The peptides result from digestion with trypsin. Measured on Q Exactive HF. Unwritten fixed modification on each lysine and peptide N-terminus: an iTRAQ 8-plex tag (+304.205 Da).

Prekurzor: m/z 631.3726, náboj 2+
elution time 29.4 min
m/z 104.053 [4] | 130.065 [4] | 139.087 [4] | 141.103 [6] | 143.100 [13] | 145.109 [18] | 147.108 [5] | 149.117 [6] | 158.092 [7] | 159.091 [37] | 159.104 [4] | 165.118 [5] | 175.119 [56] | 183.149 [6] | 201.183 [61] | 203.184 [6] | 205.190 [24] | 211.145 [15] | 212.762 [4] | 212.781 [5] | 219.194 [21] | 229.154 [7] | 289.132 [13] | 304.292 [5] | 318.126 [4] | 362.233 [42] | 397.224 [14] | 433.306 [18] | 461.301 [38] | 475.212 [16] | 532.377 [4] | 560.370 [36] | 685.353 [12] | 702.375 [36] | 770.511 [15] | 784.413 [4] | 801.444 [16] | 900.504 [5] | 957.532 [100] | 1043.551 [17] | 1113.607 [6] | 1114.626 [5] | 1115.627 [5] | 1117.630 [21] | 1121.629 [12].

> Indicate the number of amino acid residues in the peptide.
Residue count: 8.

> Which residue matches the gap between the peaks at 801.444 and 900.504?
The interval measures 99.060 and matches valine (V), residue mass 99.068.

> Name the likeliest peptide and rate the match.
GVVPLWMR
Confidence: high

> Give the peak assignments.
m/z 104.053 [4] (imm(M)) | 130.065 [4] (?) | 139.087 [4] (?) | 141.103 [6] (?) | 143.100 [13] (?) | 145.109 [18] (?) | 147.108 [5] (?) | 149.117 [6] (?) | 158.092 [7] (y1-NH3) | 159.091 [37] (imm(W)) | 159.104 [4] (?) | 165.118 [5] (?) | 175.119 [56] (y1) | 183.149 [6] (internal PL-CO) | 201.183 [61] (?) | 203.184 [6] (?) | 205.190 [24] (?) | 211.145 [15] (internal PL) | 212.762 [4] (?) | 212.781 [5] (?) | 219.194 [21] (?) | 229.154 [7] (?) | 289.132 [13] (y2-NH3) | 304.292 [5] (?) | 318.126 [4] (internal WM) | 362.233 [42] (b1) | 397.224 [14] (internal PLW) | 433.306 [18] (a2) | 461.301 [38] (b2) | 475.212 [16] (y3-NH3) | 532.377 [4] (a3) | 560.370 [36] (b3) | 685.353 [12] (y5-NH3) | 702.375 [36] (y5) | 770.511 [15] (b5) | 784.413 [4] (y6-NH3) | 801.444 [16] (y6) | 900.504 [5] (y7) | 957.532 [100] (?) | 1043.551 [17] (?) | 1113.607 [6] (?) | 1114.626 [5] (?) | 1115.627 [5] (?) | 1117.630 [21] (?) | 1121.629 [12] (?).

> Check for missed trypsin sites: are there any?
The peptide contains none.

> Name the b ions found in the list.
b1, b2, b3 and b5.

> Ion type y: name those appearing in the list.
y1, y5, y6 and y7.

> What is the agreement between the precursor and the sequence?
Error in ppm: -1.0 (calculated m/z 631.3733).